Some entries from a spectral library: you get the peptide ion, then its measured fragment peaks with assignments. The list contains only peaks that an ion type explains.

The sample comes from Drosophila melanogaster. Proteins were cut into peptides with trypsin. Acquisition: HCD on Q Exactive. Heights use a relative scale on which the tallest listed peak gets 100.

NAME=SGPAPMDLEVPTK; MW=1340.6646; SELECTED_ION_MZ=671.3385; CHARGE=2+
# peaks
(102.055 : 4.9) E immonium
(129.102 : 15.0) y1-H2O+
(130.086 : 7.2) y1-NH3+
(141.102 : 21.1) internal PA-CO
(145.060 : 4.4) b2+
(147.112 : 14.7) y1+
(155.081 : 7.7) internal GP
(169.097 : 19.7) internal PA
(171.112 : 4.4) internal PT-CO
(199.107 : 6.5) internal PT
(201.105 : 11.8) internal PM-CO
(201.123 : 6.3) internal DL-CO
(226.118 : 5.8) internal GPA
(229.099 : 6.5) internal PM
(229.118 : 5.8) internal DL
(242.113 : 100.0) b3+
(248.159 : 9.6) y2+
(285.155 : 33.3) a4+
(295.139 : 7.1) b4-H2O+
(313.150 : 19.5) b4+
(327.202 : 5.9) y3-H2O+
(344.126 : 31.4) internal PMD
(345.212 : 60.4) y3+
(358.160 : 4.7) internal DLE
(444.281 : 20.9) y4+
(457.211 : 10.5) internal PMDL
(515.265 : 34.7) y9++
(573.322 : 6.6) y5+
(586.252 : 39.9) internal PMDLE
(685.320 : 30.4) internal PMDLEV
(801.436 : 23.6) y7+
(932.474 : 14.3) y8+
(1029.525 : 60.4) y9+
$$$$
Confidence: 0.99

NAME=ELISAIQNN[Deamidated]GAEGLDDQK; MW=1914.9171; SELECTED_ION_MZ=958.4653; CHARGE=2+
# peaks
(101.071 : 10.3) Q immonium
(129.102 : 18.9) y1-H2O+
(147.113 : 12.3) y1+
(159.076 : 9.5) internal SA
(183.112 : 13.9) internal IS-H2O
(201.123 : 13.4) internal IS
(215.139 : 66.6) a2+
(225.123 : 16.3) b2-H2O+
(242.149 : 11.9) internal IQ
(243.109 : 9.5) internal QN
(243.133 : 100.0) b2+
(244.092 : 11.2) internal DQ
(254.149 : 18.4) internal ISA-H2O
(257.160 : 14.4) y2-H2O+
(258.144 : 24.3) y2-NH3+
(272.160 : 21.0) internal ISA
(275.171 : 29.1) y2+
(338.207 : 18.6) b3-H2O+
(356.219 : 18.9) b3+
(390.198 : 18.8) y3+
(425.238 : 18.3) b4-H2O+
(486.291 : 9.2) a5+
(496.276 : 35.4) b5-H2O+
(505.224 : 30.4) y4+
(514.287 : 33.2) b5+
(618.310 : 7.8) y5+
(675.330 : 49.3) y6+
(786.361 : 8.7) y7-H2O+
(804.372 : 17.1) y7+
(875.410 : 15.0) y8+
(932.429 : 59.6) y9+
(1047.457 : 39.0) y10+
(1144.475 : 10.4) y11-NH3+
(1161.498 : 32.4) y11+
(1271.550 : 9.6) y12-H2O+
(1272.535 : 39.7) y12-NH3+
(1289.561 : 13.1) y12+
(1402.642 : 12.7) y13+
(1560.713 : 11.2) y15+
$$$$
Confidence: 0.99

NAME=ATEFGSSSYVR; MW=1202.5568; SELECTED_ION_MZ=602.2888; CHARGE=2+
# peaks
(102.055 : 41.1) E immonium
(120.081 : 27.1) F immonium
(136.076 : 11.0) Y immonium
(145.097 : 35.8) a2+
(155.081 : 57.9) b2-H2O+
(173.092 : 31.5) b2+
(175.119 : 34.4) y1+
(203.102 : 9.5) internal TE-CO
(213.086 : 7.4) internal TE-H2O
(231.095 : 15.5) internal TE
(257.159 : 6.3) y2-NH3+
(274.187 : 6.3) y2+
(284.124 : 44.1) b3-H2O+
(297.154 : 5.0) y5-H2O++
(302.135 : 8.6) b3+
(437.249 : 8.0) y3+
(524.283 : 14.5) y4+
(611.314 : 24.0) y5+
(698.345 : 26.0) y6+
(737.356 : 7.7) y7-H2O+
(755.367 : 100.0) y7+
(884.430 : 4.5) y8-H2O+
(902.435 : 72.5) y8+
(1013.467 : 7.3) y9-H2O+
(1031.479 : 29.6) y9+
$$$$
Confidence: 0.90